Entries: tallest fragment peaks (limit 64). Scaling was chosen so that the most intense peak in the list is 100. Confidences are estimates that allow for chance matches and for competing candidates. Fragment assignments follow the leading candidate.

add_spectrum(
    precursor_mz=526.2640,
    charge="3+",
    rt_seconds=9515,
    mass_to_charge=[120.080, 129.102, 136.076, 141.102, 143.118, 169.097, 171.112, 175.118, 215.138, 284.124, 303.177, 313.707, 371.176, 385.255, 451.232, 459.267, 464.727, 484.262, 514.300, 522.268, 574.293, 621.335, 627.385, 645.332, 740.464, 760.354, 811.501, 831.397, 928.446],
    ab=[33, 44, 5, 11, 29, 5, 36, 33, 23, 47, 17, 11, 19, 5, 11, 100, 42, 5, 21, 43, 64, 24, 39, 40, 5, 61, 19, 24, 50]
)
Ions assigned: 120.080 is imm. F | 141.102 is int. PA-28 | 143.118 is a2 | 169.097 is int. PA | 171.112 is b2 | 175.118 is y1 | 284.124 is int. PAD | 303.177 is y2 | 459.267 is y4 | 464.727 is y9^2 | 574.293 is y5 | 645.332 is y6 | 760.354 is y7 | 831.397 is y8 | 928.446 is y9
Ranking:
1) VALFSMPADADGVQR 0.99
Mods: none | Precursor mass error: -0.9 ppm | Matched intensity: 68% | Bonds covered: 9 of 14 | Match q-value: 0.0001 | Protein match: Aminoglycoside phosphotransferase domain-containing protein (PP_4684, Q88DY4) | Precursor neutral mass: 1575.770 Da

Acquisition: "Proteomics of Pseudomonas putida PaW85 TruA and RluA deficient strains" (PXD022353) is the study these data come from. The origin of the sample is Pseudomonas putida KT2440. Experimental condition: strain: PaW85 (KT2440 isogenic); material: whole cells; genotype: wild type; medium: M9 glucose + casamino acids; time: mid-log phase. Digestion was done with trypsin. The peptides were measured on LTQ Orbitrap XL.